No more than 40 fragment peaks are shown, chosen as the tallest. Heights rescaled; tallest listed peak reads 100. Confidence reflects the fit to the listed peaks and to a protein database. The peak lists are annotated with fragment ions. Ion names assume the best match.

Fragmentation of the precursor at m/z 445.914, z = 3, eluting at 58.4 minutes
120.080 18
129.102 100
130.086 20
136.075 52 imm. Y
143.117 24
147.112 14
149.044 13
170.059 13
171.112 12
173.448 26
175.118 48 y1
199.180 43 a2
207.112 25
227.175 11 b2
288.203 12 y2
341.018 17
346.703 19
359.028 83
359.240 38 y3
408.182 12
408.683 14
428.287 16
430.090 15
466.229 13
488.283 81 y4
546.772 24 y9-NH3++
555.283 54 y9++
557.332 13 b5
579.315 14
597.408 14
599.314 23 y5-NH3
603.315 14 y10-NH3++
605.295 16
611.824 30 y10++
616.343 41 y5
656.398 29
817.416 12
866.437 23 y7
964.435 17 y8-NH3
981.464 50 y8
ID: ILKDSYQEAIR (99%)
Calculated mass: 1334.7194 Da; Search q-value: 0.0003; Residues the ladder does not order: none

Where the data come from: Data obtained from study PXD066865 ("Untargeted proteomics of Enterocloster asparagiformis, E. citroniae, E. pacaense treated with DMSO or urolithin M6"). Experimental condition: material: cell lysate; treatment: vehicle (DMSO); time: 4 h. Digestion was done with trypsin. The instrument was Orbitrap Fusion.